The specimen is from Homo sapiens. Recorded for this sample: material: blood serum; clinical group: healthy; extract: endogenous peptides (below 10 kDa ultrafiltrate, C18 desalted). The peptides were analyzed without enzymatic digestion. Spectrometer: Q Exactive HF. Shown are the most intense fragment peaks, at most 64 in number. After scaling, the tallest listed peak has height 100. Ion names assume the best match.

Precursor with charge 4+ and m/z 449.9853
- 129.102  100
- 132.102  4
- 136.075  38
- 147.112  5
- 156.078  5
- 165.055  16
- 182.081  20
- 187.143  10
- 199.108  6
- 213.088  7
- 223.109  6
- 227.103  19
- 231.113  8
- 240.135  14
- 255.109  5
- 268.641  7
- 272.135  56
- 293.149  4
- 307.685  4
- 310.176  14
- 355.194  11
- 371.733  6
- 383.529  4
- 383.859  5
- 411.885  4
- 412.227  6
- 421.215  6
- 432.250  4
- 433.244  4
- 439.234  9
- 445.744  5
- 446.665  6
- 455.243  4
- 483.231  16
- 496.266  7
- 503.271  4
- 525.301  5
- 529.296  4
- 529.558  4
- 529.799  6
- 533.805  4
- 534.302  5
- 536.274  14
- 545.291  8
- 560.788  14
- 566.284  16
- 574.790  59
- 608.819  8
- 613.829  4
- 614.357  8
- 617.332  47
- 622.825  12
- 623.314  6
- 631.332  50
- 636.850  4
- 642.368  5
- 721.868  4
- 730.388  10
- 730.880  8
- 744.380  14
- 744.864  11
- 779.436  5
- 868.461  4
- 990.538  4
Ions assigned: y1 +Y at 182.081, y2 +K at 310.176, y4 +PE at 536.274, y4²⁺ at 268.641, b2 +RD at 272.135, b4 +PN at 483.231, b10²⁺ at 574.790, b10³⁺ at 383.529, b11²⁺ +L at 631.332, b13²⁺ +PE at 744.380, y2-NH3 at 293.149, b2-NH3 at 255.109, b11-NH3²⁺ at 622.825, int. PE-CO at 199.108, int. DP at 213.088, int. PE at 227.103, immonium Y at 136.075
Plausible peptides:
- RDPNHFRPAGLPEKY, probability 0.90
Modified residues: none
Formula: C81H121N25O22
Calculated monoisotopic mass: 1795.9118 Da
Error: +0.2 ppm
Explained intensity: 44%
Bond coverage: 6 of 14
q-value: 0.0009
Measured neutral mass: 1795.912 Da
Residues whose order the peaks leave open: R1-D2, P3-N4, H5-G10, P12-E13